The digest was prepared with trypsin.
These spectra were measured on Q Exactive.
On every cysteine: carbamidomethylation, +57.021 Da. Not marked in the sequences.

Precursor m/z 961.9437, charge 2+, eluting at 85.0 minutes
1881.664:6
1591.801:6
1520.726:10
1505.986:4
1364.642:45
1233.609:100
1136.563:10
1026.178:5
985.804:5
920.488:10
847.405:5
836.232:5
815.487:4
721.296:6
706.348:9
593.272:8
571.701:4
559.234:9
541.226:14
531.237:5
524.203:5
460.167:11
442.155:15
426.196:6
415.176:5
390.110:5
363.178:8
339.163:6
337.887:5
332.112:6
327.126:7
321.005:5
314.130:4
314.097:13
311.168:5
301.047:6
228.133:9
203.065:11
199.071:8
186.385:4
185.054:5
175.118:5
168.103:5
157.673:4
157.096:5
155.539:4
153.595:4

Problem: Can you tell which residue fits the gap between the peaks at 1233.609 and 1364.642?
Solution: The step is 131.033; methionine (M) has residue mass 131.040 and matches it.

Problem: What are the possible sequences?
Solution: DSEAGVMPSETLLTEMGR
Estimated confidence: near certain, 99%

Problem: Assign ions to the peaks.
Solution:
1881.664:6 ?
1591.801:6 y15
1520.726:10 y14
1505.986:4 ?
1364.642:45 y12
1233.609:100 y11
1136.563:10 y10
1026.178:5 ?
985.804:5 ?
920.488:10 y8
847.405:5 ?
836.232:5 ?
815.487:4 ?
721.296:6 ?
706.348:9 y6
593.272:8 y5
571.701:4 ?
559.234:9 b6
541.226:14 b6-H2O
531.237:5 a6
524.203:5 ?
460.167:11 b5
442.155:15 b5-H2O
426.196:6 ?
415.176:5 ?
390.110:5 ?
363.178:8 y3
339.163:6 ?
337.887:5 ?
332.112:6 b3
327.126:7 ?
321.005:5 ?
314.130:4 ?
314.097:13 b3-H2O
311.168:5 ?
301.047:6 ?
228.133:9 internal AGV
203.065:11 b2
199.071:8 ?
186.385:4 ?
185.054:5 b2-H2O
175.118:5 y1
168.103:5 ?
157.673:4 ?
157.096:5 internal GV
155.539:4 ?
153.595:4 ?

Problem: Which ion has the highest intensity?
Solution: m/z 1233.609, ion y11, the last 11 residues (PSETLLTEMGR), charge 1+.

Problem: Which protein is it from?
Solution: YCII-related domain-containing protein (NITMOv2_0432, A0A0K2G7D6), residues 12 to 29.

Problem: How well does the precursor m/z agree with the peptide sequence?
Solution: -1.7 ppm, based on a calculated m/z of 961.9453.